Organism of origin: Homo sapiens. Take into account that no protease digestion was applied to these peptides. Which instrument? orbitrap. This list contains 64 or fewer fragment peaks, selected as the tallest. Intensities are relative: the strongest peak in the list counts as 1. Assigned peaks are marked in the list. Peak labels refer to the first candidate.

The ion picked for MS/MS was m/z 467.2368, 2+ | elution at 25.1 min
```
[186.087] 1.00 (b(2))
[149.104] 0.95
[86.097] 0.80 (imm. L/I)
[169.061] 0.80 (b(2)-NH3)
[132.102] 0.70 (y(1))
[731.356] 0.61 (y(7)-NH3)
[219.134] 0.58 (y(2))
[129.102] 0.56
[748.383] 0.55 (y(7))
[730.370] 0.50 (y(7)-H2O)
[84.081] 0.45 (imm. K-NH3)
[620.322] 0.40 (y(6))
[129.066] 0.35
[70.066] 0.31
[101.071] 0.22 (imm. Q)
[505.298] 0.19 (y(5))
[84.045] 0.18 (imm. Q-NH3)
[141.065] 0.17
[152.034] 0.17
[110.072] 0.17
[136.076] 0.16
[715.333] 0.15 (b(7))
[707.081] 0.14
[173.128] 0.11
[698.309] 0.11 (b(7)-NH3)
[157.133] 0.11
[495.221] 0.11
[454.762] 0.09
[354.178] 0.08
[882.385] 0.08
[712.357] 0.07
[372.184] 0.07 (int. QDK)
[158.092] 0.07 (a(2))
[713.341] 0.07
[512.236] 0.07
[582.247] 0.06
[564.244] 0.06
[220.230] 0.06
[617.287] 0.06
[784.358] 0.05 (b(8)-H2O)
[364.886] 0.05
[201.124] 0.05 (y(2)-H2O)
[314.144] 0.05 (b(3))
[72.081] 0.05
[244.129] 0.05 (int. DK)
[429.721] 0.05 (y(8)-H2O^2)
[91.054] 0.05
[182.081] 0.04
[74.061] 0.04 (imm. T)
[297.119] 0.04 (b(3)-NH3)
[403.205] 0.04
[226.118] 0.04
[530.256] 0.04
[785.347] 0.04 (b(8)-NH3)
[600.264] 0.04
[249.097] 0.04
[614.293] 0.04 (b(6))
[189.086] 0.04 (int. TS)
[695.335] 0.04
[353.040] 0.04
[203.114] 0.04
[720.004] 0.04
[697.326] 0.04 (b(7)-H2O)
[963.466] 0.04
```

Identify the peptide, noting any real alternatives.
GQQDKGTSL, probability 99%

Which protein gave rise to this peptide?
Protein PRR14L (PRR14L, Q5THK1), residues 1182 to 1190.

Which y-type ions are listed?
y1, y2, y5, y6 and y7.